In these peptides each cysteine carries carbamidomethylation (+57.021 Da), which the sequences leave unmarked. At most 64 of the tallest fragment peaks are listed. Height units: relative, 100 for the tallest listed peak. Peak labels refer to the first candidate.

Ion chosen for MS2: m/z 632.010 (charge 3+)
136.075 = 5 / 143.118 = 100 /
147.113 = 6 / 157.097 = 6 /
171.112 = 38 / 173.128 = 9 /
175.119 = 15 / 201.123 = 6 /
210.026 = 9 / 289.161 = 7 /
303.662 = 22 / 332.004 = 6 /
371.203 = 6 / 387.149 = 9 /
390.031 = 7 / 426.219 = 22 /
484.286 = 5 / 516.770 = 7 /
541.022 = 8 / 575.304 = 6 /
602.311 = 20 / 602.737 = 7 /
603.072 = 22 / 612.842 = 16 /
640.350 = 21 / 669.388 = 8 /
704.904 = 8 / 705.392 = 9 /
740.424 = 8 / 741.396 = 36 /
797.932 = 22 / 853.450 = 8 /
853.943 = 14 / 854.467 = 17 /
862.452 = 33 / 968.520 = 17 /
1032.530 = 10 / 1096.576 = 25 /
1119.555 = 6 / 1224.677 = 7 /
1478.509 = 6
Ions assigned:
* 143.118 = a2
* 171.112 = b2
* 175.119 = y1
* 289.161 = y2
* 371.203 = y6 2+
* 387.149 = int(EDAA)
* 426.219 = y3
* 484.286 = int(LKQN)
* 575.304 = y15 3+
* 612.842 = y10 2+
* 640.350 = y5
* 669.388 = y11 2+
* 704.904 = y12 2+
* 740.424 = y13 2+
* 741.396 = y6
* 797.932 = y14 2+
* 853.450 = y15-H2O 2+
* 853.943 = y15-NH3 2+
* 862.452 = y15 2+
* 968.520 = y8
* 1096.576 = y9
* 1224.677 = y10
Call: AVEDAALKQNLTTLHNR (very high)
Modifications: none; Calculated monoisotopic mass: 1893.0068 Da; Backbone bonds with an ion: 13 of 16; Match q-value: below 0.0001; Protein match: Protein translocase subunit SecD (secD, A0A1R1J3M6); Observed mass: 1893.008 Da; Residues the ladder does not order: A1-V2, N10-L11, T13-L14

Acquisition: The origin of the sample is Burkholderia sp. H5.7(2011). Experimental condition: strain: SRS-46; genome: SAMN08567954; material: cells; treatment: uranyl nitrate; dose: 1000 µM uranium; time: 1 day; medium: 4 M medium with 0.04% yeast extract. Digested with trypsin. Analysis was carried out on Q Exactive.